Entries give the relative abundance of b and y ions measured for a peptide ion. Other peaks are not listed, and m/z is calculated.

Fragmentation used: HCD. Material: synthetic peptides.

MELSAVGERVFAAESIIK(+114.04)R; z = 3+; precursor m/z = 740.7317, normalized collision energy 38
BEGIN PEAKS
175.1190, 37% y1;
261.0904, 68% b2;
374.1744, 9% b3;
417.2568, 7% y2;
530.3409, 14% y3;
643.4250, 9% y4;
702.4095, 15% y11²⁺;
730.4570, 28% y5;
789.3851, 5% b15²⁺;
795.4415, 48% y13²⁺;
844.9758, 49% y14²⁺;
859.4996, 11% y6;
880.4943, 44% y15²⁺;
924.0103, 100% y16²⁺;
930.5367, 16% y7;
980.5524, 98% y17²⁺;
1001.5738, 15% y8;
1045.0736, 22% y18²⁺;
1148.6422, 15% y9;
1247.7107, 10% y10
END PEAKS

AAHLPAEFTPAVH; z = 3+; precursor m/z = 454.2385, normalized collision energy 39
BEGIN PEAKS
156.0768, 100% y1;
212.1212, 17% y4²⁺;
245.6423, 2% b5²⁺;
255.1452, 28% y2;
262.6450, 1% y5²⁺;
280.1404, 96% b3;
326.1823, 13% y3;
393.2245, 41% b4;
423.2350, 32% y4;
490.2773, 4% b5;
524.2827, 4% y5;
561.3143, 7% b6;
690.3569, 7% b7
END PEAKS

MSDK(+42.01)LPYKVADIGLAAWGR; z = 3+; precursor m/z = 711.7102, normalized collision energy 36
BEGIN PEAKS
175.1190, 15% y1;
219.0798, 10% b2;
232.1404, 9% y2;
334.1067, 3% b3;
418.2197, 15% y3;
489.2568, 38% y4;
504.2122, 20% b4;
560.2939, 62% y5;
617.2963, 11% b5;
628.8591, 10% y12²⁺;
673.3780, 25% y6;
714.3491, 3% b6;
730.3995, 100% y7;
758.9172, 11% y14²⁺;
843.4835, 46% y8;
877.4124, 2% b7;
958.5105, 42% y9;
1001.5414, 3% y18²⁺;
1029.5476, 59% y10;
1128.6160, 38% y11;
1256.7109, 11% y12;
1290.6399, 8% b11;
1419.7743, 3% y13;
1516.8270, 15% y14
END PEAKS

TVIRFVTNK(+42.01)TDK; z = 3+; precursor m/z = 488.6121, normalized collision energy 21
BEGIN PEAKS
147.1128, 1% y1;
201.1234, 12% b2;
358.7263, 2% b6²⁺;
363.1874, 1% y3;
374.6954, 2% y6²⁺;
533.2930, 1% y4;
575.8144, 3% y9²⁺;
617.3770, 3% b5;
632.3564, 100% y10²⁺;
647.3359, 5% y5;
681.8906, 17% y11²⁺;
716.4454, 2% b6;
748.3835, 7% y6
END PEAKS

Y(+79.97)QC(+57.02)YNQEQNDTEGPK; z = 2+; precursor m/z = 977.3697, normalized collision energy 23
BEGIN PEAKS
244.1656, 6% y2;
301.1870, 32% y3;
372.0955, 45% b2;
531.2773, 20% y5;
532.1262, 36% b3;
646.3043, 20% y6;
695.1895, 6% b4;
760.3472, 34% y7;
791.8256, 100% y13²⁺;
809.2324, 9% b5;
855.8549, 7% y14²⁺;
888.4058, 42% y8;
937.2910, 18% b6;
1017.4484, 53% y9;
1066.3336, 10% b7;
1145.5070, 32% y10;
1194.3922, 7% b8;
1259.5498, 71% y11;
1422.6132, 30% y12;
1582.6438, 24% y13
END PEAKS

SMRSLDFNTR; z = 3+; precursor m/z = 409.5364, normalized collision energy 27
BEGIN PEAKS
175.1190, 16% y1;
219.0798, 6% b2;
231.6101, 4% b4²⁺;
269.1426, 12% y4²⁺;
276.1666, 38% y2;
288.1521, 4% b5²⁺;
326.6561, 1% y5²⁺;
345.6656, 15% b6²⁺;
375.1809, 11% b3;
390.2096, 100% y3;
462.2129, 24% b4;
504.7647, 49% y8²⁺;
537.2780, 81% y4;
570.2849, 34% y9²⁺;
575.2970, 27% b5;
652.3049, 50% y5;
690.3239, 100% b6;
837.3923, 7% b7;
852.4210, 2% y7
END PEAKS

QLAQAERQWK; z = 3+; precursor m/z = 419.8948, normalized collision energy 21
BEGIN PEAKS
147.1128, 4% y1;
242.1499, 2% b2;
309.1795, 3% y4²⁺;
313.1870, 4% b3;
333.1921, 1% y2;
373.7008, 6% y5²⁺;
409.2194, 51% y6²⁺;
473.2487, 33% y7²⁺;
508.7672, 100% y8²⁺;
556.2858, 4% b9²⁺;
565.3093, 12% y9²⁺;
617.3518, 1% y4;
817.4315, 2% y6
END PEAKS

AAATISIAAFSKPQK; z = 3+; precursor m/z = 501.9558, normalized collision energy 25
BEGIN PEAKS
143.0815, 38% b2;
147.1128, 2% y1;
214.1186, 8% b3;
315.1663, 5% b4;
367.7134, 2% y6²⁺;
372.2242, 9% y3;
403.2320, 3% y7²⁺;
438.7505, 5% y8²⁺;
495.2926, 7% y9²⁺;
500.3191, 3% y4;
538.8086, 33% y10²⁺;
587.3511, 8% y5;
595.3506, 33% y11²⁺;
645.8745, 41% y12²⁺;
681.3930, 100% y13²⁺;
716.9116, 18% y14²⁺;
734.4196, 11% y6;
805.4567, 13% y7;
876.4938, 18% y8;
989.5778, 3% y9;
1076.6099, 7% y10
END PEAKS

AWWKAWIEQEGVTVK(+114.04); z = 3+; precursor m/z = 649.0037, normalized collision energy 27
BEGIN PEAKS
258.1237, 40% b2;
261.1557, 100% y1;
360.2242, 34% y2;
415.2108, 3% b6²⁺;
437.7351, 2% y7²⁺;
444.2030, 7% b3;
461.2718, 30% y3;
471.7529, 3% b7²⁺;
502.2564, 5% y8²⁺;
536.2742, 5% b8²⁺;
560.3402, 3% y4;
572.2980, 7% b4;
600.3035, 4% b9²⁺;
617.3617, 22% y5;
643.3351, 26% b5;
664.8248, 5% b10²⁺;
693.3355, 7% b11²⁺;
746.4043, 15% y6;
751.4041, 14% y12²⁺;
793.3936, 6% b13²⁺;
829.4144, 23% b6;
844.4437, 29% y13²⁺;
874.4629, 9% y7;
942.4985, 35% b7;
1003.5055, 11% y8;
1071.5410, 19% b8;
1116.5895, 3% y9;
1199.5996, 5% b9;
1328.6422, 3% b10;
1385.6637, 3% b11
END PEAKS

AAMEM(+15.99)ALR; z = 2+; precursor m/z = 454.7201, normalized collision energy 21
BEGIN PEAKS
143.0815, 21% b2;
175.1190, 8% y1;
274.1220, 5% b3;
288.2030, 4% y2;
318.1627, 2% y5²⁺;
359.2401, 7% y3;
383.6830, 100% y6²⁺;
403.1646, 4% b4;
419.2015, 24% y7²⁺;
506.2755, 16% y4;
550.2000, 2% b5;
621.2371, 3% b6;
635.3181, 40% y5;
734.3212, 3% b7;
766.3586, 55% y6;
837.3958, 3% y7
END PEAKS

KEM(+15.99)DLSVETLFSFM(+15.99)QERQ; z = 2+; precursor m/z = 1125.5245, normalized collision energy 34
BEGIN PEAKS
147.0764, 32% y1;
258.1448, 36% b2;
303.1775, 75% y2;
405.1802, 43% b3;
432.2201, 30% y3;
520.2072, 89% b4;
525.2446, 9% b9²⁺;
560.2787, 52% y4;
633.2913, 68% b5;
707.3141, 27% y5;
720.3232, 32% b6;
819.3917, 32% b7;
854.3825, 30% y6;
941.4146, 84% y7;
948.4343, 34% b8;
1049.4819, 16% b9;
1088.4829, 100% y8;
1162.5660, 18% b10;
1201.5670, 39% y9;
1302.6147, 57% y10;
1309.6344, 9% b11;
1431.6573, 45% y11;
1530.7257, 16% y12;
1617.7577, 9% y13
END PEAKS

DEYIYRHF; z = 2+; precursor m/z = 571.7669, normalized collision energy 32
BEGIN PEAKS
166.0863, 11% y1;
245.0768, 70% b2;
303.1452, 20% y2;
368.2005, 7% y5²⁺;
408.1401, 28% b3;
449.7321, 26% y6²⁺;
459.2463, 16% y3;
489.2274, 4% b7²⁺;
514.2534, 6% y7²⁺;
521.2242, 2% b4;
622.3096, 100% y4;
735.3937, 80% y5;
840.3887, 13% b6;
898.4570, 61% y6;
977.4476, 5% b7
END PEAKS

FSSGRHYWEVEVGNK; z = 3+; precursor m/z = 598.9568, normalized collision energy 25
BEGIN PEAKS
147.1128, 23% y1;
235.1077, 23% b2;
261.1557, 8% y2;
318.1772, 23% y3;
336.6642, 8% b6²⁺;
417.2456, 23% y4;
418.1959, 23% b7²⁺;
480.7429, 8% y8²⁺;
511.2356, 31% b8²⁺;
546.2882, 31% y5;
562.2745, 8% y9²⁺;
575.7569, 69% b9²⁺;
625.2911, 38% b10²⁺;
645.3566, 38% y6;
672.3212, 31% b6;
689.8124, 38% b11²⁺;
737.3653, 8% y12²⁺;
739.3466, 15% b12²⁺;
767.8573, 15% b13²⁺;
774.3992, 46% y7;
780.8813, 100% y13²⁺;
824.3973, 92% y14²⁺;
835.3846, 23% b7;
960.4785, 23% y8
END PEAKS

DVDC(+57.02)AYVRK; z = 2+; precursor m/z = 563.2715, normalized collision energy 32
BEGIN PEAKS
147.1128, 8% y1;
215.1026, 78% b2;
303.2139, 25% y2;
318.6950, 1% y5²⁺;
330.1296, 28% b3;
398.7104, 56% y6²⁺;
402.2823, 25% y3;
456.2238, 80% y7²⁺;
490.1602, 4% b4;
505.7580, 19% y8²⁺;
561.1973, 5% b5;
565.3456, 54% y4;
636.3828, 59% y5;
724.2607, 2% b6;
796.4134, 51% y6;
911.4404, 100% y7;
979.4302, 3% b8
END PEAKS